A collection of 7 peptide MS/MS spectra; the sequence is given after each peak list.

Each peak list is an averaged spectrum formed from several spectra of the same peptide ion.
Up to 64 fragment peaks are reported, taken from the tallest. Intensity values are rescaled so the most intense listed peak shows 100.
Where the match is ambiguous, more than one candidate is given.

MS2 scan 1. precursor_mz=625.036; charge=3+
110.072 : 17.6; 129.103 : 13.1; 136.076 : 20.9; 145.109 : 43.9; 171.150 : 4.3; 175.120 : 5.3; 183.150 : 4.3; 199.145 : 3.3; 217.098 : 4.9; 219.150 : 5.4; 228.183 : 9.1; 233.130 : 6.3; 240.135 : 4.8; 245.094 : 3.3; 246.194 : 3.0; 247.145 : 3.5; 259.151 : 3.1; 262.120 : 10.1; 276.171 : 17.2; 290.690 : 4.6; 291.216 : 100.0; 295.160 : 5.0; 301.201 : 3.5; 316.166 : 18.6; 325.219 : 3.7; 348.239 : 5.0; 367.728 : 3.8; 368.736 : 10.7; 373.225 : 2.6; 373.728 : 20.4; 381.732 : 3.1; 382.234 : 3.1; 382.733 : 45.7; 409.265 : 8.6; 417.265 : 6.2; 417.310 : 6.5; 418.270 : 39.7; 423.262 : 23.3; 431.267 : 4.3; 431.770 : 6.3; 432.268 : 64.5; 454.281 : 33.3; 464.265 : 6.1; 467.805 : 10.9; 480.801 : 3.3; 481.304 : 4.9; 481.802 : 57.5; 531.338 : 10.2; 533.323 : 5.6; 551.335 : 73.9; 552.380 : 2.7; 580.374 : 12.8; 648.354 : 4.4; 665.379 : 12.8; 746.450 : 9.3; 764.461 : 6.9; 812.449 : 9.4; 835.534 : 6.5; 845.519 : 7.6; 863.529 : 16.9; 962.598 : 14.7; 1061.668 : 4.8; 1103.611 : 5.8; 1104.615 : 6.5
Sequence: [+144.1021]-K[+144.1021]YPSVVVFNPYK[+144.1021] (prob. 99%)
PTMs: an iTRAQ 4-plex tag on the N-terminus, an iTRAQ 4-plex tag on K1 and an iTRAQ 4-plex tag on K12
Bond coverage: 10 of 11
Peak labels: 136.076 (Imm-Y), 145.109 (intact tag), 171.150 (VV-CO internal), 199.145 (VV internal), 219.150 (VF-CO internal), 247.145 (VF internal), 262.120 (FN internal), 276.171 (y3 2+), 290.690 (b2 2+), 291.216 (y1), 373.728 (b4-H2O 2+), 382.733 (b4 2+), 417.310 (b1), 423.262 (b5-H2O 2+), 432.268 (b5 2+), 454.281 (y2), 481.802 (b6 2+), 531.338 (b7 2+), 533.323 (y3-H2O), 551.335 (y3), 552.380 (a2), 580.374 (b2), 648.354 (y4-NH3), 665.379 (y4), 746.450 (b4-H2O), 764.461 (b4), 812.449 (y5), 835.534 (a5), 845.519 (b5-H2O), 863.529 (b5), 962.598 (b6), 1061.668 (b7)

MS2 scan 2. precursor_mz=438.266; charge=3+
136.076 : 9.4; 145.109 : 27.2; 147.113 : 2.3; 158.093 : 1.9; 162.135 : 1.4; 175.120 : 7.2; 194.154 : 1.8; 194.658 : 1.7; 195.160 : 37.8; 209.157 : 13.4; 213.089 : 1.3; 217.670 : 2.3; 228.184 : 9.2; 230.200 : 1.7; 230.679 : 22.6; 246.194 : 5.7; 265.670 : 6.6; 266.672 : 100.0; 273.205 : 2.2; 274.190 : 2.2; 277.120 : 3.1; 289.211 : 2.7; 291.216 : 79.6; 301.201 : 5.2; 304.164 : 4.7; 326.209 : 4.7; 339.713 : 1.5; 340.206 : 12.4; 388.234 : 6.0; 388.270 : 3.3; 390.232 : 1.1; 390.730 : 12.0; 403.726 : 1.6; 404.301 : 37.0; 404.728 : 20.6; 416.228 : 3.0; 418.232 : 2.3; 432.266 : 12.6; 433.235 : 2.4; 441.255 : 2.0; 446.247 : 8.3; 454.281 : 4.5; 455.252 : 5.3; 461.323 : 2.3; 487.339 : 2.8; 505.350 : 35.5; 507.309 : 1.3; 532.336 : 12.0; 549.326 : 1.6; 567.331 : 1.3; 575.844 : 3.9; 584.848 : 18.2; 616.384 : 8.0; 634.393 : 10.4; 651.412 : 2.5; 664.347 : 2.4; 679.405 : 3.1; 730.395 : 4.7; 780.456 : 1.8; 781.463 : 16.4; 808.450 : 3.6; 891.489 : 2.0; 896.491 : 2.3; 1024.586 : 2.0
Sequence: [+144.1021]-K[+144.1021]DFETLK[+144.1021] (prob. 99%)
PTMs: an iTRAQ 4-plex tag on the N-terminus, an iTRAQ 4-plex tag on K1 and an iTRAQ 4-plex tag on K7
Bond coverage: 6 of 6
Peak labels: 145.109 (intact tag), 209.157 (b1 2+), 266.672 (b2 2+), 273.205 (y1-H2O), 274.190 (y1-NH3), 277.120 (FE internal), 291.216 (y1), 340.206 (b3 2+), 404.301 (y2), 404.728 (b4 2+), 432.266 (prec-H2O 3+), 446.247 (b5-H2O 2+), 455.252 (b5 2+), 487.339 (y3-H2O), 505.350 (y3), 532.336 (b2), 616.384 (y4-H2O), 634.393 (y4), 651.412 (a3), 679.405 (b3), 780.456 (a4), 781.463 (y5), 808.450 (b4), 891.489 (b5-H2O), 896.491 (y6)

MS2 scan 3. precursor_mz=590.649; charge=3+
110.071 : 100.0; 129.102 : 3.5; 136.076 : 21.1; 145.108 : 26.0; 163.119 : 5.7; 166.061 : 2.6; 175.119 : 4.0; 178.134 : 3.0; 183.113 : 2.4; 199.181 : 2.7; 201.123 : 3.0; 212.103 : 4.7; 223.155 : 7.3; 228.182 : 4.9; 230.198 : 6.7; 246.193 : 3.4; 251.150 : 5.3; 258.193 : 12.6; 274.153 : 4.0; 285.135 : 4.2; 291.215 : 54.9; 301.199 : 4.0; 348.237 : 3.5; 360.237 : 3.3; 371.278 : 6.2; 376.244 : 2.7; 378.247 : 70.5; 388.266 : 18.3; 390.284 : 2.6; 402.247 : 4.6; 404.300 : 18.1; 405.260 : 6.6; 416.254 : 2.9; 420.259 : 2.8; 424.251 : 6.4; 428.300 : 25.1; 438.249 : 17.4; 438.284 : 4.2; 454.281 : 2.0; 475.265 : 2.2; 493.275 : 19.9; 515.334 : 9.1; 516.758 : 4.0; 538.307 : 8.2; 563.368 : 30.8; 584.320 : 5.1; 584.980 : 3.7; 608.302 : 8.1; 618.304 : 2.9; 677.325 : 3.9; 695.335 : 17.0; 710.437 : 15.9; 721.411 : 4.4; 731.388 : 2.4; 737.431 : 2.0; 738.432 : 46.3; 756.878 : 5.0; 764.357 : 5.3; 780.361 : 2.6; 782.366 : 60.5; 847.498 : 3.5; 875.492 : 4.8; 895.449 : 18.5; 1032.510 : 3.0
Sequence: [+144.1021]-IIGYFHISSDDSK[+144.1021] (prob. 99%)
PTMs: an iTRAQ 4-plex tag on the N-terminus and an iTRAQ 4-plex tag on K13
Bond coverage: 11 of 12
Peak labels: 110.071 (Imm-H), 136.076 (Imm-Y), 145.108 (intact tag), 183.113 (IS-H2O internal), 201.123 (IS internal), 223.155 (HI-CO internal), 230.198 (a1), 251.150 (HI internal), 258.193 (b1), 285.135 (FH internal), 291.215 (y1), 360.237 (y2-H2O), 371.278 (b2), 378.247 (y2), 428.300 (b3), 438.249 (b6 2+), 475.265 (y3-H2O), 493.275 (y3), 516.758 (y8 2+), 538.307 (b8 2+), 608.302 (y4), 677.325 (y5-H2O), 695.335 (y5), 710.437 (a5), 738.432 (b5), 756.878 (y12 2+), 764.357 (y6-H2O), 782.366 (y6), 847.498 (a6), 875.492 (b6), 895.449 (y7), 1032.510 (y8)

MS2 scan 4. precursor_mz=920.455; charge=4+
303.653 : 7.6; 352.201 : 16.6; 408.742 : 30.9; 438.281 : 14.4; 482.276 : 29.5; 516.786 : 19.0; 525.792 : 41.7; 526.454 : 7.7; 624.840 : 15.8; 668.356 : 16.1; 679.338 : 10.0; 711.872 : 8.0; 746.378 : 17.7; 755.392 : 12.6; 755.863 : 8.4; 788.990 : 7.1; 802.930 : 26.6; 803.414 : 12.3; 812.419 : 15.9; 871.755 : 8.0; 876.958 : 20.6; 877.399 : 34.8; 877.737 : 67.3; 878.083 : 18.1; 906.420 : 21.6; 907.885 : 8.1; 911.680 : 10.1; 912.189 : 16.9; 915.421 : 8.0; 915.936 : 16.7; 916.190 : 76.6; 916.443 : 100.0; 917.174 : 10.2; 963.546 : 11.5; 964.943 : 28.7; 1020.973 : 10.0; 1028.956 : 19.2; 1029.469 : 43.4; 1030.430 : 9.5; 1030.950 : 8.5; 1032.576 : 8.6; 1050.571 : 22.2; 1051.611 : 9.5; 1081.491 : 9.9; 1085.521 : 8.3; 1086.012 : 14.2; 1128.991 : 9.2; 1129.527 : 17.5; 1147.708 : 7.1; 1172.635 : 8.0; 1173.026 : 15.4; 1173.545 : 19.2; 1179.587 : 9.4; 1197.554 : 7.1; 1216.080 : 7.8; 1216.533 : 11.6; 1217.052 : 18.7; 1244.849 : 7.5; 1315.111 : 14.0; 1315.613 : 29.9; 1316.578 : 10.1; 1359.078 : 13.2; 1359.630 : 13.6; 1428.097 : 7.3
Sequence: [+144.1021]-K[+144.1021]GNDLFSPTSSSIENNNNDNNK[+144.1021]ESSDFK[+144.1021] (prob. 90%)
PTMs: an iTRAQ 4-plex tag on the N-terminus, an iTRAQ 4-plex tag on K1, an iTRAQ 4-plex tag on K22 and an iTRAQ 4-plex tag on K28
Bond coverage: 10 of 27
Peak labels: 352.201 (b4 2+), 408.742 (b5 2+), 438.281 (y2), 482.276 (b6 2+), 516.786 (b7-H2O 2+), 525.792 (b7 2+), 624.840 (b9 2+), 668.356 (b10 2+), 711.872 (b11 2+), 746.378 (b12-H2O 2+), 755.392 (b12 2+), 802.930 (b13-H2O 2+), 803.414 (b13-NH3 2+), 915.936 (prec-H2O 4+), 916.190 (prec-NH3 4+), 916.443 (prec-NH3 4+ iso1), 963.546 (b6), 1028.956 (y15 2+), 1029.469 (y15 2+ iso1), 1032.576 (b7-H2O), 1050.571 (b7), 1085.521 (y16 2+), 1086.012 (y16 2+ iso1), 1315.111 (y21 2+), 1315.613 (y21 2+ iso1)

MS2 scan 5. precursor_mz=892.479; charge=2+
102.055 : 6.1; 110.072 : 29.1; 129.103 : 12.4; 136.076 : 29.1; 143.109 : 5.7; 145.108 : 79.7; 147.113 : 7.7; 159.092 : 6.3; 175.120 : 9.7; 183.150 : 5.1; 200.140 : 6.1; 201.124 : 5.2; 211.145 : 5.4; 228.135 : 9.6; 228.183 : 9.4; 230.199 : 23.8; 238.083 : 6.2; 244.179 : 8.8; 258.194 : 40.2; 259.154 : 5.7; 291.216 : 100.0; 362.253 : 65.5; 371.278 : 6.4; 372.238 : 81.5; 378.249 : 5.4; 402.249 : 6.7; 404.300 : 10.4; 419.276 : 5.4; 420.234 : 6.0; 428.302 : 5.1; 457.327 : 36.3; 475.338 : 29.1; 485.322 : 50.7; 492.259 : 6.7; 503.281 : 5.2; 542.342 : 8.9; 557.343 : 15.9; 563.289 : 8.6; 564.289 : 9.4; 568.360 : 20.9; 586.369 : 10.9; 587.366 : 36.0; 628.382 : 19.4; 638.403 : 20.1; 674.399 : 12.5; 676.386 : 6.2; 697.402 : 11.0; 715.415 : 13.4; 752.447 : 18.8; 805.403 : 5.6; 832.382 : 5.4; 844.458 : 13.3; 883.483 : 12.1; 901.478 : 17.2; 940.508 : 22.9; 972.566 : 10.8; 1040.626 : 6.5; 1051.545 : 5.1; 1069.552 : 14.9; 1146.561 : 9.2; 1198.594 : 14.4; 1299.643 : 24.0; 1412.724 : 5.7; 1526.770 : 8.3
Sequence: [+144.1021]-INITEEGMNYLAK[+144.1021] (prob. 99%)
PTMs: an iTRAQ 4-plex tag on the N-terminus and an iTRAQ 4-plex tag on K13
Bond coverage: 12 of 12
Peak labels: 102.055 (Imm-E), 136.076 (Imm-Y), 145.108 (intact tag), 200.140 (NI-CO internal), 228.135 (NI internal), 230.199 (a1), 258.194 (b1), 291.216 (y1), 362.253 (y2), 372.238 (b2), 457.327 (a3), 475.338 (y3), 485.322 (b3), 568.360 (b4-H2O), 586.369 (b4), 638.403 (y4), 697.402 (b5-H2O), 715.415 (b5), 752.447 (y5), 844.458 (b6), 883.483 (y6), 901.478 (b7), 940.508 (y7), 1051.545 (y8-H2O), 1069.552 (y8), 1146.561 (b9), 1198.594 (y9), 1299.643 (y10), 1412.724 (y11), 1526.770 (y12)

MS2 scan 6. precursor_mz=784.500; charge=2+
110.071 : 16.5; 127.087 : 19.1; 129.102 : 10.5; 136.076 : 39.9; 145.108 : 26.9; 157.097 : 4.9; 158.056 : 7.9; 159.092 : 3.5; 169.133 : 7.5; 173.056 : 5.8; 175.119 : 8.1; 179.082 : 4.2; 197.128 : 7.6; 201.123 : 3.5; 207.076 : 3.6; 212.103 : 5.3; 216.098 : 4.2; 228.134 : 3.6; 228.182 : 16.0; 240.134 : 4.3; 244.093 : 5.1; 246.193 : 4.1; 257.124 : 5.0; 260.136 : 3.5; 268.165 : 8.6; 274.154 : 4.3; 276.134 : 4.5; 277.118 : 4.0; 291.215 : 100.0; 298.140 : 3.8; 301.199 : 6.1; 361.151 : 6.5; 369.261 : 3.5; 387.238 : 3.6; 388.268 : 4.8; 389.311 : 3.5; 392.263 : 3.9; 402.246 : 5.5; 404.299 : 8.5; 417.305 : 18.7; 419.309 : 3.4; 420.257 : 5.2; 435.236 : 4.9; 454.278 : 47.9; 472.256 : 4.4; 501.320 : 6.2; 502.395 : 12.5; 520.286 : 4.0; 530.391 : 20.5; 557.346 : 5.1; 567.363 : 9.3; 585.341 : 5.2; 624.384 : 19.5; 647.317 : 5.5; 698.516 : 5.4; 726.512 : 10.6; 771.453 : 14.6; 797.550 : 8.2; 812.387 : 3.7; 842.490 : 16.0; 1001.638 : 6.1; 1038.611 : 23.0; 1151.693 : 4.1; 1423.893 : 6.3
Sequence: [+144.1021]-K[+144.1021]LPVAFGLYK[+144.1021] (prob. 99%)
PTMs: an iTRAQ 4-plex tag on the N-terminus, an iTRAQ 4-plex tag on K1 and an iTRAQ 4-plex tag on K10
Bond coverage: 8 of 9
Peak labels: 136.076 (Imm-Y), 145.108 (intact tag), 169.133 (PV-CO internal), 197.128 (PV internal), 268.165 (PVA internal), 276.134 (AFG internal), 291.215 (y1), 389.311 (a1), 417.305 (b1), 454.278 (y2), 472.256 (PVAFG internal), 501.320 (b7 2+), 502.395 (a2), 530.391 (b2), 567.363 (y3), 585.341 (PVAFGL internal), 624.384 (y4), 698.516 (a4), 726.512 (b4), 771.453 (y5), 797.550 (b5), 842.490 (y6), 1001.638 (b7), 1038.611 (y8), 1151.693 (y9)

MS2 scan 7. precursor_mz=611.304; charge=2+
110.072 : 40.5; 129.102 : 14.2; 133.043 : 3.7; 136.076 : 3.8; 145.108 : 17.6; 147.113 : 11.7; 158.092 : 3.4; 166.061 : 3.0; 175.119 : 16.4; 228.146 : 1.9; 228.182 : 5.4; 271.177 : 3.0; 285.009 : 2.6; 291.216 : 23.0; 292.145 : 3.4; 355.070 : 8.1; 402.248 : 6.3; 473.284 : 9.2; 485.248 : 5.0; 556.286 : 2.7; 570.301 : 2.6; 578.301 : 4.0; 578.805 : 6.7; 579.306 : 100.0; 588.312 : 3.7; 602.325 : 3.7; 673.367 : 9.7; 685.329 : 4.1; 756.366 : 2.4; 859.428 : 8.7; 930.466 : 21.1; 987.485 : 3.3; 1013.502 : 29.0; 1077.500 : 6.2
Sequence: [+144.1021]-M[+15.9949]AGEAEANLR (prob. 99%)
PTMs: an iTRAQ 4-plex tag on the N-terminus and oxidation on M1
Bond coverage: 7 of 9
Peak labels: 145.108 (intact tag), 158.092 (y1-NH3), 175.119 (y1), 271.177 (y2-NH3), 292.145 (b1), 402.248 (y3), 473.284 (y4), 485.248 (b4-CH4SO), 556.286 (b5-CH4SO), 579.306 (prec-CH4SO 2+), 602.325 (y5), 673.367 (y6), 685.329 (b6-CH4SO), 756.366 (b7-CH4SO), 859.428 (y8), 930.466 (y9)

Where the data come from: This sample is of Plasmodium falciparum origin. Method used for fragmentation: HCD.